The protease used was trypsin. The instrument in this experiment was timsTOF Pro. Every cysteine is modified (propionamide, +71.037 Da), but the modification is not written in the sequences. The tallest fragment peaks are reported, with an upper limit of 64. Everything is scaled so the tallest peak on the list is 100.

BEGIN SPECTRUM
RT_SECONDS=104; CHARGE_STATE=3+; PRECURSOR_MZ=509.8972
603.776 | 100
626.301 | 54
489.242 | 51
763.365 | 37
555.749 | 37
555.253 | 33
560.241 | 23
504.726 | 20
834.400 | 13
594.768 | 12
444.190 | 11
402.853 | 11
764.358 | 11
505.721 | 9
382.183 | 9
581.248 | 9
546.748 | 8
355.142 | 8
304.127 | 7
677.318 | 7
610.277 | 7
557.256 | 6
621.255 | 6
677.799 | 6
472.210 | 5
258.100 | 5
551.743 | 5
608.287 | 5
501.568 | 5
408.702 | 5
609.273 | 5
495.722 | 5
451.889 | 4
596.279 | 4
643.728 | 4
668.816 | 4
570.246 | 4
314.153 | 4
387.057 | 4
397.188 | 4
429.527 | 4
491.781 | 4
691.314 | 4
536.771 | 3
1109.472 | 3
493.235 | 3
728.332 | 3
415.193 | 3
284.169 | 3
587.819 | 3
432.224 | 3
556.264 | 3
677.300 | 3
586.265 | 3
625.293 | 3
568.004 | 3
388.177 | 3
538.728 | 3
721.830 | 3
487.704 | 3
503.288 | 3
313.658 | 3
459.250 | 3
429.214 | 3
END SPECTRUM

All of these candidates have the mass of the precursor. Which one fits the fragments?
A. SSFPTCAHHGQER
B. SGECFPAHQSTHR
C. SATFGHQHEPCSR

Answer: A

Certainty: 0.99
Assignments: b3-H2O at 304.127, y5²⁺ at 313.658, y6²⁺ at 382.183, y10³⁺ at 402.853, y7-H2O²⁺ at 408.702, y3-NH3 at 415.193, y3 at 432.224, internal PTCA at 444.190, y4-NH3 at 472.210, y4 at 489.242, y8-H2O²⁺ at 495.722, y8²⁺ at 504.726, y9²⁺ at 555.253, internal PTCAH at 581.248, y10-H2O²⁺ at 594.768, y10²⁺ at 603.776, y5-H2O at 608.287, y5-NH3 at 609.273, y5 at 626.301, y11²⁺ at 677.318, y6 at 763.365, y7 at 834.400, y9 at 1109.472